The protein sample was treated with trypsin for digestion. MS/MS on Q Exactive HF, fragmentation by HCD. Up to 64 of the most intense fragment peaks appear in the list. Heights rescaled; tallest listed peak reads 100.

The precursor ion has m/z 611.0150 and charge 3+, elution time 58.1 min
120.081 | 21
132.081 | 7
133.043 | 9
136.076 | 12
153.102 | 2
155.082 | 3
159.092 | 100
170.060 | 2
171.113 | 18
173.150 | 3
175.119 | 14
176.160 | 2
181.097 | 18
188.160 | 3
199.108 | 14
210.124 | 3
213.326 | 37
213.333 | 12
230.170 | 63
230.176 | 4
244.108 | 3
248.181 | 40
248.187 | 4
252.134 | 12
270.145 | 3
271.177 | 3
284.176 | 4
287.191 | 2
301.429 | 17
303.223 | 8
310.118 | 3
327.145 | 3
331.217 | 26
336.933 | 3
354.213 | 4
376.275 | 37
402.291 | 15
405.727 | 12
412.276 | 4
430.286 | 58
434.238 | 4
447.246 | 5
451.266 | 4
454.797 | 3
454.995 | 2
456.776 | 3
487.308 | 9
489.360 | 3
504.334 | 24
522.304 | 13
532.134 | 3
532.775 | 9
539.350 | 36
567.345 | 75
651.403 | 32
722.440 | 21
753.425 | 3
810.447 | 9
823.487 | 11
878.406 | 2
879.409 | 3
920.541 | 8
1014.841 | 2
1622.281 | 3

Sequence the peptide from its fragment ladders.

The precursor, m/z 611.0150 with charge state 3+, has neutral mass 1830.023 Da.

Beginning at water plus a proton (19.018), read the y ions from the C-terminus:
y1 376.275: +357.257 = K(+229.16)
y2 504.334: +128.059 = Q
y3 651.403: +147.069 = F
y4 722.440: +71.037 = A
y5 823.487: +101.047 = T
y6 920.541: +97.054 = P
Delta mass, final y ion to intact peptide (MH+): 910.49 = residues left unassigned

Reading from the N-terminal end, the b series starts at a proton (1.007):
b1 331.217: +330.210 = T with the terminal +229.16
b2 430.286: +99.069 = V
b3 567.345: +137.059 = H
b4 753.425: +186.080 = W
b5 810.447: +57.022 = G

From b 810.447, y 920.541 and the neutral mass: 101.05 = T

The matched peptide is (tmt)-TVHWGTPTAFQK(tmt), calculated mass 1830.019 Da.

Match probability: 0.99
Peak assignments: immonium W 159.092; b3 567.345; whole tag 230.170; b2 430.286; y1 376.275; a3 539.350; y3 651.403; b1 331.217; y2 504.334; y4 722.440; immonium F 120.081; int(TP-H2O) 181.097; int(TP-CO) 171.113; a2 402.291; int(TP) 199.108; b5 2+ 405.727; int(PTA-H2O) 252.134; y5 823.487; b5 810.447; y2-NH3 487.308; a1 303.223; y6 920.541; b6-H2O 2+ 447.246; b3 2+ 284.176; b2-H2O 412.276; b4 753.425; int(PTA) 270.145; int(WG) 244.108